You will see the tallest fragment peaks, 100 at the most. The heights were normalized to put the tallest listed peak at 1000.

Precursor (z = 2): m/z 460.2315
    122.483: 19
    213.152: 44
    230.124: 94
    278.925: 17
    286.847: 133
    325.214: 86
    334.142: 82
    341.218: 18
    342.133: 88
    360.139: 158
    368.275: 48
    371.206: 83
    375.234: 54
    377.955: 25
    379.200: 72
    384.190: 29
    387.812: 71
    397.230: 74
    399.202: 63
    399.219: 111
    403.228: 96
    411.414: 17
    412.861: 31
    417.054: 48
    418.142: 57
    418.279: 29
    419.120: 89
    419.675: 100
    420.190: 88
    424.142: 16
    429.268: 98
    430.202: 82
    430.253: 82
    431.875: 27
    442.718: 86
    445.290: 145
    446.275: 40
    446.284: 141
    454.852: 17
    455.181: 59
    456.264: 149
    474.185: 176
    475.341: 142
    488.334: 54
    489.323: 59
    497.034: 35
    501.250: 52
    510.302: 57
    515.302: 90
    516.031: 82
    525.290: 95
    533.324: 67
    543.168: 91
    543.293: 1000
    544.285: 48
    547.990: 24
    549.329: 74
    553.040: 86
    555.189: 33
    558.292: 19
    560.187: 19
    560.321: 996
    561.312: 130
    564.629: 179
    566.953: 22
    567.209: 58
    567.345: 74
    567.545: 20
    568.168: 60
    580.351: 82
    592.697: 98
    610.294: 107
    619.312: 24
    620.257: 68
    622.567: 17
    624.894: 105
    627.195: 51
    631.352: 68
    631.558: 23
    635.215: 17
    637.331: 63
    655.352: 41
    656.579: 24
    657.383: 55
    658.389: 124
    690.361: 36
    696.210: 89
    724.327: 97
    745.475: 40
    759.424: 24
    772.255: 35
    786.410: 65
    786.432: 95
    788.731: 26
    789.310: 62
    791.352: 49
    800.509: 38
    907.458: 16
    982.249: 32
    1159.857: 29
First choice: KVFANPED, probability 99%
Precursor error: +4.1 ppm; Matched intensity: 32%; Protein: Microsomal glutathione S-transferase 1 (Mgst1, Q91VS7)
Interpreted peaks:
360.14 y3
474.19 y4
791.35 y7
375.23 b3
446.28 b4
560.32 b5
657.38 b6
786.41 b7
342.13 y3-H2O
543.29 b5-NH3
418.28 a4

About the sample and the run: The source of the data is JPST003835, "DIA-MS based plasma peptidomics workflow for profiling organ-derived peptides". The sample was sourced from Mus musculus. Conditions of this sample: material: liver; extract: endogenous peptide extract. The peptides went into the measurement without being digested by a protease. The instrument was timsTOF HT.